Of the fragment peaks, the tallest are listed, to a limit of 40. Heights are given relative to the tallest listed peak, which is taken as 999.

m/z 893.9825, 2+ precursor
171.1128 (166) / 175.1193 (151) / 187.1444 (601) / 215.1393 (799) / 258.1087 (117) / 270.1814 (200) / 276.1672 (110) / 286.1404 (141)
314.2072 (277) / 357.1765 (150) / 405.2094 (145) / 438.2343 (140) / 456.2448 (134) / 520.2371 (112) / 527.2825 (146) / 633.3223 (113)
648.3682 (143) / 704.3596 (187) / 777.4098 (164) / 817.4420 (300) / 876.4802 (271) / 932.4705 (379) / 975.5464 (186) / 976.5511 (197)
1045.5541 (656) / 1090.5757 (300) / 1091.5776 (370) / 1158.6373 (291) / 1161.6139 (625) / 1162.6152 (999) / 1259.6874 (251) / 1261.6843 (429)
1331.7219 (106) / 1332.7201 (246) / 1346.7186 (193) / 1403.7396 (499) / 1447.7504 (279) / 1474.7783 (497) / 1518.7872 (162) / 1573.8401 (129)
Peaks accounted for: y1 (175.12); y6 (648.37); y7 (777.41); y8 (876.48); y9 (975.55); y10 (1090.58); y11 (1161.61); y13 (1331.72); b2 (171.11); b3 (270.18); b5 (456.24); b6 (527.28); b5-H2O (438.23); int(ADA) (258.11); int(VAD) (286.14); int(VADA) (357.18); y9 M+1 (976.55); y10 M+1 (1091.58)
Best hit: LGVADAVADVVETGTTLR, probability 0.99
Modified residues: none | Calculated mass: 1785.9472 Da | Precursor error: +1.8 ppm | Intensity explained: 33% | Backbone bonds with an ion: 11 of 17 | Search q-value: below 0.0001 | Source protein: ATP phosphoribosyltransferase (hisG, A0AAJ5VED9) | Location: 147-164 | Neutral mass: 1785.950 Da | Residues the ladder does not order: L1-G2, A4-D5, T13-L17

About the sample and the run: Source species: Microbacterium sp. Conditions of this sample: strain: HG3. Digestion was done with trypsin. The mass spectrometer was Q Exactive HF.